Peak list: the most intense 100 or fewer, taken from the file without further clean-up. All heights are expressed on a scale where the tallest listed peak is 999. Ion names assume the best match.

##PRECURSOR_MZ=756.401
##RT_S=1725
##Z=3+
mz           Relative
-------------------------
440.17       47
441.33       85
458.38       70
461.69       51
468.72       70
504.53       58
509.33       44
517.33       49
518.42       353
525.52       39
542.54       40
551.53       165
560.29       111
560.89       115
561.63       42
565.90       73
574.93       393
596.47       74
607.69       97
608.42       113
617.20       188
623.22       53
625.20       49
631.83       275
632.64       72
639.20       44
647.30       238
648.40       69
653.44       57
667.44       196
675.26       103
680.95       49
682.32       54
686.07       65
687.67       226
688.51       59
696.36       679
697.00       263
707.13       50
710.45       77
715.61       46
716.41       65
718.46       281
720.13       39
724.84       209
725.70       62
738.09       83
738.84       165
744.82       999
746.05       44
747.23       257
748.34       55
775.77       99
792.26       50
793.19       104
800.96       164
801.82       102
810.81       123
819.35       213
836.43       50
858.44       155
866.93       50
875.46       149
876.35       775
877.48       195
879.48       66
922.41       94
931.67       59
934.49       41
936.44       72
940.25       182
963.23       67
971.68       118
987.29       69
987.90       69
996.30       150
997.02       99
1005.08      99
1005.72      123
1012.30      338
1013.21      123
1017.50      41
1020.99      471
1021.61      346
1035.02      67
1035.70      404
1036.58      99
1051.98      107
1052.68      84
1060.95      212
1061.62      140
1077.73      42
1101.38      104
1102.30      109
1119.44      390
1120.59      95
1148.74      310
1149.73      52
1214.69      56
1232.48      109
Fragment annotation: 518.42 y4 or b10^2; 560.29 y10^2; 574.93 b11^2; 596.47 b5; 617.20 y11^2; 631.83 b12^2; 647.30 y5; 648.40 y5+i; 667.44 b6; 696.36 b13^2; 718.46 y6; 724.84 b14^2; 775.77 b15^2; 800.96 y15^2; 810.81 b16^2; 819.35 y7; 836.43 y16^2; 858.44 y8-H2O; 875.46 b17^2; 876.35 y8; 877.48 y8+i; 879.48 b8; 936.44 b9; 940.25 b18^2; 971.68 y18^2; 1020.99 y19^2; 1035.70 b10; 1036.58 b10+i; 1060.95 b20^2; 1077.73 y20^2; 1119.44 y10; 1120.59 y10+i; 1148.74 b11; 1149.73 b11+i; 1232.48 y11
First choice: LIVNRAPDGVLNEGTAEEIEK, probability 0.99
Modified residues: none; Formula: C97H163N27O35; Theoretical neutral mass: 2266.1805 Da; Explained intensity: 53%; Source protein: AAA family ATPase (FXB42_03280, A0A5D0WUD9); Location: 188-208; Protein's organism: Acetobacterium wieringae; Observed mass: 2266.181 Da

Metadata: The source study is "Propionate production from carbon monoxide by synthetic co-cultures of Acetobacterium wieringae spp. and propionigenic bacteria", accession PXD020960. Species in the dataset: Acetobacterium wieringae and Anaerotignum neopropionicum DSM 3847. Conditions of this sample: strain: Acetobacterium wieringae strain JM + Anaerotignum neopropionicum DSM 3847; material: cell pellet; treatment: carbon monoxide with 20 mM acetate; medium: basal medium with 1 mM formate, 0.1 g/L yeast extract, 20 mM acetate, CO/N2/CO2 (50:30:20) headspace; time: day 15; extract: SDS lysate, in-gel trypsin digest; fraction: gel slice 2. Peptides were generated by digestion with trypsin. Spectra from LTQ Orbitrap, fragmentation method CID. Fragment tolerance: 0.5 m/z.